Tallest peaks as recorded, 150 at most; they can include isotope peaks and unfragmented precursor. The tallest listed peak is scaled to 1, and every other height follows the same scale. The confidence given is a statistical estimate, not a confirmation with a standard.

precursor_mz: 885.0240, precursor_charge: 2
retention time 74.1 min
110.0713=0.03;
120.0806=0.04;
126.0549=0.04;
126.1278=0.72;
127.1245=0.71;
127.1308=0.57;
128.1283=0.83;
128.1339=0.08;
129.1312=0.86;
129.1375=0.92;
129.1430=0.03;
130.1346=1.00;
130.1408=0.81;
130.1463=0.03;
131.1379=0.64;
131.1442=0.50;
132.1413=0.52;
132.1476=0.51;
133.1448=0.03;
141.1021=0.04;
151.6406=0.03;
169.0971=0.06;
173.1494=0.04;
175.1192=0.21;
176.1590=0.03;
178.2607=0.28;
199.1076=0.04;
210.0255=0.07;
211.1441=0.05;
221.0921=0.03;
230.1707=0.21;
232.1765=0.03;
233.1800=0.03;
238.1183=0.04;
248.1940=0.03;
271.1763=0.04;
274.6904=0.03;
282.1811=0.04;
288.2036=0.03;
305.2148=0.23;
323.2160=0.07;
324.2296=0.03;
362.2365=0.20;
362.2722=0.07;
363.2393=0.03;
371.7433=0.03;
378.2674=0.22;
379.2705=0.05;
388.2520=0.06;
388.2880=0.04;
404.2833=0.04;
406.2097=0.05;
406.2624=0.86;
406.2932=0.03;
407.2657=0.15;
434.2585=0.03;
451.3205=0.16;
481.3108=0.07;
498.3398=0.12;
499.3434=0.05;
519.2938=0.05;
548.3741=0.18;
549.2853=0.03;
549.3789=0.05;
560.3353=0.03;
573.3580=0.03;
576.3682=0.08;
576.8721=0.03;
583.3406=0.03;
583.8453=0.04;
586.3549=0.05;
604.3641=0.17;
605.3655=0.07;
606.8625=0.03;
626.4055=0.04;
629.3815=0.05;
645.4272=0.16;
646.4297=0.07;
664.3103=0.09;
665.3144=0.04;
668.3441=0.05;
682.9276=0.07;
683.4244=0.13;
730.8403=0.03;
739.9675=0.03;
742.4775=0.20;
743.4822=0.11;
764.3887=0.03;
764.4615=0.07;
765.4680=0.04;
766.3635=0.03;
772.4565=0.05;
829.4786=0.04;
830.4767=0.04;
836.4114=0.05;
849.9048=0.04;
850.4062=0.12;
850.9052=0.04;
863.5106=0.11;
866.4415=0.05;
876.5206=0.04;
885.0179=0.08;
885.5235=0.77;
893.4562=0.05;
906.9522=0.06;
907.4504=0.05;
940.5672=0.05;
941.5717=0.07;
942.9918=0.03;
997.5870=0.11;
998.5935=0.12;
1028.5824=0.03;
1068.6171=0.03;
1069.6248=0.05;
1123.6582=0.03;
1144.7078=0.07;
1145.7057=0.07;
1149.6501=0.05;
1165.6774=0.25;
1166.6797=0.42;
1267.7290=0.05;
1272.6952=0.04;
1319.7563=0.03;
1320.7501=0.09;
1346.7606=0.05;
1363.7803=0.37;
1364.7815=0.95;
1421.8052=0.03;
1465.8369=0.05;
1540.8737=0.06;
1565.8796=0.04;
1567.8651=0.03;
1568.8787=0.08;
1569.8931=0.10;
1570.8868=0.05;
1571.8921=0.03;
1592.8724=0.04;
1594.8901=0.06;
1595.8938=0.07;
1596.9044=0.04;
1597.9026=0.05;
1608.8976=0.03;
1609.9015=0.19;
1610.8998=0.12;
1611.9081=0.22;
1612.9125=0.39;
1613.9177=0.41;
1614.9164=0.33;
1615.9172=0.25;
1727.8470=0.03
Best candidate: [TMTpro]-TPTPAGPTIMPLIR
Chance of being right: 99%
Also possible: none found
Modifications: a TMTpro tag on the N-terminus; Formula: C74[13C]7H138N18[15N]2O21S; Error: +5.2 ppm; Matched intensity: 56%; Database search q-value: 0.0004; Protein: KH domain-containing RNA-binding protein QKI (Qki, Q9QYS9); Residues: 243-256; Precursor neutral mass: 1768.033 Da; Order taken from the database: P2-T3, P7-I9, P11-L12
Fragment ions: 126.13 reporter ion, 127.12 reporter ion, 127.13 reporter ion, 128.13 reporter ion, 128.13 reporter ion, 129.13 reporter ion, 129.14 reporter ion, 129.14 reporter ion, 130.13 reporter ion, 130.14 reporter ion, 130.15 reporter ion, 131.14 reporter ion, 131.14 reporter ion, 132.14 reporter ion, 132.15 reporter ion, 133.14 reporter ion, 175.12 y1, 271.18 y2-NH3, 288.20 y2, 305.21 intact tag, 324.23 internal-PLI, 378.27 a1, 379.27 a1 M+1, 406.26 b1, 407.27 b1 M+1, 481.31 y4-NH3, 498.34 y4, 499.34 y4 M+1, 576.37 a3, 583.34 y11 2+, 586.35 b3-H2O, 604.36 b3, 605.37 b3 M+1, 629.38 y5, 772.46 b5, 829.48 b6, 830.48 b6 M+1, 885.02 precursor 2+, 940.57 y8, 997.59 y9, 998.59 y9 M+1, 1068.62 y10, 1165.68 y11, 1346.76 y13-NH3, 1363.78 y13

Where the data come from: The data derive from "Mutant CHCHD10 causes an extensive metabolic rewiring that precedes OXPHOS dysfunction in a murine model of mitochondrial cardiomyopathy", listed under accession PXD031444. Source species: Mus musculus. Cleaved with trypsin. Instrument: Orbitrap Fusion Lumos; fragmentation: HCD.